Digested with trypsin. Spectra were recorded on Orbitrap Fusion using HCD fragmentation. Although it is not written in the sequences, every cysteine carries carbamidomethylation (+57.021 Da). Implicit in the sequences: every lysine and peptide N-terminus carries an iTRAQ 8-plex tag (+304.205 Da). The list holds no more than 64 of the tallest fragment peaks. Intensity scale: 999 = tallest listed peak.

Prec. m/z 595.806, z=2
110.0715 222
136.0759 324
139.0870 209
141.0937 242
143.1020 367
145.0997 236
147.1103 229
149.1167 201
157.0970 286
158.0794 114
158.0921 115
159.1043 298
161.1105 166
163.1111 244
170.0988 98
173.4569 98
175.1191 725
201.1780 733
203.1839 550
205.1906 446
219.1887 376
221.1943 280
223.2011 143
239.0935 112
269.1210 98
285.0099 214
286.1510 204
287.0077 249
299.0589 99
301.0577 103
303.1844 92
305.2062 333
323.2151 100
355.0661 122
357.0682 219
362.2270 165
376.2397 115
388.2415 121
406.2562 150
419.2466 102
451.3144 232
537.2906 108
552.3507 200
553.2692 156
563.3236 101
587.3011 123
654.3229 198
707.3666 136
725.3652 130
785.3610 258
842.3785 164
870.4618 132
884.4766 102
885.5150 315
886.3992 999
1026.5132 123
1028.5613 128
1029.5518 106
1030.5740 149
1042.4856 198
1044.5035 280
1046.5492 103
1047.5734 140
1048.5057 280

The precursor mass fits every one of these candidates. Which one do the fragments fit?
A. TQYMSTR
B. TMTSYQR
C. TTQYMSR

B; TMTSYQR. Count the b and y ions that match: 3 for A, 6 for B and 3 for C.

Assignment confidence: 95%
Peak annotations: Y immonium 136.0759 | y1-NH3 158.0921 | y1 175.1191 | y2-NH3 286.1510 | b1 406.2562 | b2 537.2906 | y4 553.2692 | p-NH3++ 587.3011 | y5 654.3229 | b4-H2O 707.3666 | y6 785.3610